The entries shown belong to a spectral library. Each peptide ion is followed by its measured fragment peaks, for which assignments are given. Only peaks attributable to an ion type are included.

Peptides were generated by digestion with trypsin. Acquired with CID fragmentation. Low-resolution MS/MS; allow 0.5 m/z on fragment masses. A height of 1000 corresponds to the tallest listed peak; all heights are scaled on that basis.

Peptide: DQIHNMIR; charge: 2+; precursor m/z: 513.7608
<pre>
175.09   46 [y1]
226.10   48 [b2-18]
227.12   68 [b2-17]
244.13   262 [b2]
288.26   46 [y2]
335.84   415 [y5^2]
357.33   38 [b3]
419.29   140 [y3]
420.24   25 [y3+i]
516.32   29 [y4-17]
533.27   696 [y4]
534.26   175 [y4+i]
608.31   74 [b5]
653.33   43 [y5-17]
670.34   1000 [y5]
671.34   259 [y5+i]
739.30   44 [b6]
783.46   248 [y6]
784.43   93 [y6+i]
852.42   68 [b7]
</pre>
Estimated probability: 99%

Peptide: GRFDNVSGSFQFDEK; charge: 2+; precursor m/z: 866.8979
<pre>
476.30   518 [b4]
538.26   219 [y4]
590.28   415 [b5]
629.41   335 [y11^2]
649.37   211 [y5-17]
661.45   231 [a6]
689.36   337 [b6]
776.47   204 [b7]
920.53   222 [b9]
957.40   176 [y8]
1044.47   369 [y9]
1067.54   336 [b10]
1195.59   492 [b11]
1196.66   274 [b11+i]
1257.68   300 [y11]
1342.69   217 [b12]
1343.67   197 [b12+i]
1457.70   1000 [b13]
1458.67   816 [b13+i]
1586.71   310 [b14]
1587.73   229 [b14+i]
</pre>
Estimated probability: 99%

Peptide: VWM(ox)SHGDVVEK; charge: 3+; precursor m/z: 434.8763
<pre>
147.09   11 [y1]
474.31   14 [y4]
500.43   48 [y9-18^2]
509.38   645 [y9^2]
602.48   1000 [y10^2]
646.34   33 [y6]
647.41   12 [y6+i]
870.42   15 [y8]
928.46   10 [b8]
</pre>
Estimated probability: 99%

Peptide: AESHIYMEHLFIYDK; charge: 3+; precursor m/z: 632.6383
<pre>
245.15   714 [y2-17]
425.26   230 [y3 or b4]
468.33   525 [y7^2]
538.28   246 [b5 or y4]
549.89   1000 [b9^2]
680.08   872 [y10^2 or b11^2]
685.43   636 [y5]
686.45   266 [y5+i]
736.65   772 [y11^2 or b12^2]
798.50   455 [y6]
799.51   210 [y6+i]
848.72   580 [y13^2]
875.66   239 [b14^2]
961.53   238 [b8]
</pre>
Estimated probability: 99%

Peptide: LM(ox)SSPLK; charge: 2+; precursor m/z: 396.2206
<pre>
129.08   36 [y1-18]
147.07   46 [y1]
260.21   17 [y2]
261.17   159 [b2]
444.31   73 [y4]
445.34   15 [y4+i]
513.25   80 [y5-18]
531.28   1000 [y5]
627.30   29 [b6-18]
645.36   39 [b6]
660.29   35 [y6-18]
678.32   218 [y6]
679.35   60 [y6+i]
</pre>
Estimated probability: 95%

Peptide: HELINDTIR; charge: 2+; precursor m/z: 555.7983
<pre>
239.17   67 [a2]
249.12   138 [b2-18]
267.17   253 [b2]
362.25   281 [b3-18]
363.29   42 [b3-18+i]
371.20   86 [y3-18]
380.30   104 [b3]
389.29   246 [y3]
390.31   39 [y3+i]
465.36   40 [a4]
618.34   296 [y5]
619.34   66 [y5+i]
722.36   144 [b6]
723.37   37 [b6+i]
731.44   476 [y6]
732.44   138 [y6+i]
844.53   1000 [y7]
845.50   338 [y7+i]
973.54   378 [y8]
974.52   197 [y8+i]
</pre>
Estimated probability: 99%